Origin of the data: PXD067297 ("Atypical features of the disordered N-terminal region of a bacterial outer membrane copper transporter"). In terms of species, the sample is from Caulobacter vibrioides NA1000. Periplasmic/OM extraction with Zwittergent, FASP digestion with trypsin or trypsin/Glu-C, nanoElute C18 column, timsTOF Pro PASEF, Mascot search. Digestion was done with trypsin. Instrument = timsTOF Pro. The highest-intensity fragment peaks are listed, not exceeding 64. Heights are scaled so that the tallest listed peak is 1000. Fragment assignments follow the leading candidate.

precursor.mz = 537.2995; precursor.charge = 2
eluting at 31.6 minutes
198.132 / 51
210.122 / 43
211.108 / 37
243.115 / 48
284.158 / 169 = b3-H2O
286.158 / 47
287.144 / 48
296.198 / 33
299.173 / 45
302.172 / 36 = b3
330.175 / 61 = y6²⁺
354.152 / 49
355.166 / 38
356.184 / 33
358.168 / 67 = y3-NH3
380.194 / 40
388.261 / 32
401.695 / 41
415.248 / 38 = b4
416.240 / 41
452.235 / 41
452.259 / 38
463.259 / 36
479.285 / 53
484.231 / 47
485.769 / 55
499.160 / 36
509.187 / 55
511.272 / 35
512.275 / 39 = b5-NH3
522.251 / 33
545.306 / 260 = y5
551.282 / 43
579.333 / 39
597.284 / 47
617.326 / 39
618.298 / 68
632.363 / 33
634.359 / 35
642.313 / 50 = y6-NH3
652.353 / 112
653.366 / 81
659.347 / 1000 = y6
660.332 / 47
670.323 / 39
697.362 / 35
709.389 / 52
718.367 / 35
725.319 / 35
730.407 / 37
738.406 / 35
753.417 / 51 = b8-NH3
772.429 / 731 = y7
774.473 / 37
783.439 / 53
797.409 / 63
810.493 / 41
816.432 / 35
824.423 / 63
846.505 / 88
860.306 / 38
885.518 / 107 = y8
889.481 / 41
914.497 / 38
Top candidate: STLLNGLAER
Confidence in the match: 90%
Mods: none | Formula: C45H80N14O16 | Theoretical neutral mass: 1072.5877 Da | Share of listed intensity explained: 52% | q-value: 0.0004 | Source protein: tRNA modification GTPase MnmE (mnmE, B8GW34) | Location: 226-235 | Neutral mass: 1072.584 Da